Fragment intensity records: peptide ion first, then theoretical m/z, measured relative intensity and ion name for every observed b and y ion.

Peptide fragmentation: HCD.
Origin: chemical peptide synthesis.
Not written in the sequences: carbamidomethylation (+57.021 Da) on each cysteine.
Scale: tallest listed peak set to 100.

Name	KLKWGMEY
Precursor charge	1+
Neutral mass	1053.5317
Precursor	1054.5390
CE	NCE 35
| 182.081 | 6 | (y(1));
| 242.186 | 93 | (b(2));
| 311.124 | 14 | (y(2));
| 370.281 | 72 | (b(3));
| 442.164 | 11 | (y(3));
| 499.186 | 5 | (y(4));
| 556.361 | 43 | (b(4));
| 613.382 | 27 | (b(5));
| 685.265 | 33 | (y(5));
| 744.423 | 44 | (b(6));
| 813.360 | 100 | (y(6));
| 873.465 | 58 | (b(7));
| 926.444 | 21 | (y(7))

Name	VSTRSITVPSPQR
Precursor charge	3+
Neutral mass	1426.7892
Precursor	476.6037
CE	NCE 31
| 175.119 | 24 | (y(1));
| 292.661 | 34 | (y(5)^2+);
| 400.230 | 31 | (y(3));
| 487.262 | 15 | (y(4));
| 584.315 | 100 | (y(5));
| 644.373 | 8 | (b(6));
| 664.868 | 10 | (y(12)^2+);
| 745.420 | 35 | (b(7));
| 844.489 | 15 | (b(8))

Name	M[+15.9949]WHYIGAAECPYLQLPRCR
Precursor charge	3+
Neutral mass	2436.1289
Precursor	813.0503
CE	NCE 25
| 175.119 | 13 | (y(1));
| 334.122 | 8 | (b(2));
| 471.181 | 19 | (b(3));
| 634.244 | 8 | (b(4));
| 681.842 | 15 | (y(10)^2+);
| 747.328 | 16 | (b(5));
| 748.310 | 6 | (b(12)^2+);
| 781.882 | 16 | (y(12)^2+);
| 817.401 | 7 | (y(13)^2+);
| 845.911 | 100 | (y(14)^2+);
| 902.453 | 71 | (y(15)^2+);
| 983.985 | 85 | (y(16)^2+);
| 1052.514 | 37 | (y(17)^2+)

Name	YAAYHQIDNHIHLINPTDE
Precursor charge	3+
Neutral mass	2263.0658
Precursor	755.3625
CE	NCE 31
| 148.060 | 26 | (y(1));
| 235.108 | 20 | (b(2));
| 263.087 | 46 | (y(2));
| 306.145 | 17 | (b(3));
| 364.135 | 5 | (y(3));
| 461.188 | 36 | (y(4));
| 481.722 | 3 | (b(8)^2+);
| 575.231 | 6 | (y(5));
| 606.267 | 12 | (b(5));
| 607.273 | 20 | (b(10)^2+);
| 663.815 | 9 | (b(11)^2+);
| 732.344 | 79 | (b(12)^2+);
| 734.326 | 14 | (b(6));
| 788.886 | 58 | (b(13)^2+);
| 845.428 | 31 | (b(14)^2+);
| 847.410 | 5 | (b(7));
| 902.450 | 100 | (b(15)^2+);
| 962.437 | 13 | (b(8));
| 979.971 | 3 | (y(16)^2+);
| 1059.014 | 5 | (b(18)^2+);
| 1076.480 | 6 | (b(9));
| 1213.538 | 13 | (b(10));
| 1326.623 | 19 | (b(11));
| 1463.682 | 3 | (b(12))

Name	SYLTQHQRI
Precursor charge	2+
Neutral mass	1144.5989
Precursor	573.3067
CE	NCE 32
| 251.103 | 90 | (b(2));
| 391.717 | 41 | (y(6)^2+);
| 448.259 | 30 | (y(7)^2+);
| 529.791 | 36 | (y(8)^2+);
| 553.320 | 57 | (y(4));
| 681.379 | 57 | (y(5));
| 782.427 | 100 | (y(6));
| 895.511 | 96 | (y(7))

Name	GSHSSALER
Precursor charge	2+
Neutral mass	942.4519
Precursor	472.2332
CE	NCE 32
| 175.119 | 29 | (y(1));
| 282.120 | 18 | (b(3));
| 304.162 | 4 | (y(2));
| 369.152 | 6 | (b(4));
| 400.206 | 55 | (y(7)^2+);
| 443.723 | 8 | (y(8)^2+);
| 488.283 | 8 | (y(4));
| 575.315 | 35 | (y(5));
| 662.347 | 100 | (y(6));
| 799.406 | 6 | (y(7))